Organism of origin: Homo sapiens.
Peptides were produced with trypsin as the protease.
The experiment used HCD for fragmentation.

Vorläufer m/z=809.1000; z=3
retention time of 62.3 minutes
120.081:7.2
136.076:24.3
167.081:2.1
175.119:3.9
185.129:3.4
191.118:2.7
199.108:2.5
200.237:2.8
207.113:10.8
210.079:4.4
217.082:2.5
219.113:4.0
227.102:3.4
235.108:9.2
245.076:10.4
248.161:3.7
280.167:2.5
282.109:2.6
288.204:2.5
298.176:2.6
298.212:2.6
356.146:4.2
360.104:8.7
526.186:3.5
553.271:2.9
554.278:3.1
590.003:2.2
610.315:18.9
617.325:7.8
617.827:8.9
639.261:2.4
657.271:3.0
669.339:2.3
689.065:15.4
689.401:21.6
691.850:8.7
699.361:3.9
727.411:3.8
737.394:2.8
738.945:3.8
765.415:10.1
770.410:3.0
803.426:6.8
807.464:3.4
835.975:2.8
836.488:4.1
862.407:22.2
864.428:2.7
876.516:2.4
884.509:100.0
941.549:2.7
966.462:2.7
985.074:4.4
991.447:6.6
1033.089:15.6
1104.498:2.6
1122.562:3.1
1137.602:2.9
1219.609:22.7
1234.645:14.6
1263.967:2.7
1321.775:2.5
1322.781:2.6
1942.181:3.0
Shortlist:
#1 DEDPSLPGHRPPIWAIQVQLR with an M+1 precursor | probable
Molecular formula: C109H170N32O31
Bonds covered: 9 of 20
Source protein: E3 ubiquitin-protein ligase ZNRF4 (ZNRF4, Q8WWF5)
Position in protein: 371-391
Precursor neutral mass: 2424.278 Da (M+1 peak)
Order not shown by the fragments: D1-E2, P4-L6, P11-Q19
Fragment annotation: 175.119 -> y1 +R | 288.204 -> y2 +L | 738.945 -> y12 2+ | 807.464 -> y13 2+ +H | 835.975 -> y14 2+ +G | 884.509 -> y15 2+ +P | 1033.089 -> y18 2+ +PSL | 689.065 -> y18 3+ | 727.411 -> y19 3+ +D | 245.076 -> b2 +DE | 360.104 -> b3 +D | 657.271 -> b6 +PSL | 1104.498 -> b10 | 526.186 -> b5-H2O | 639.261 -> b6-H2O | 217.082 -> a2 | 280.167 -> int(PSL-H2O) | 298.176 -> int(PSL) | 689.401 -> y18 3+ isotope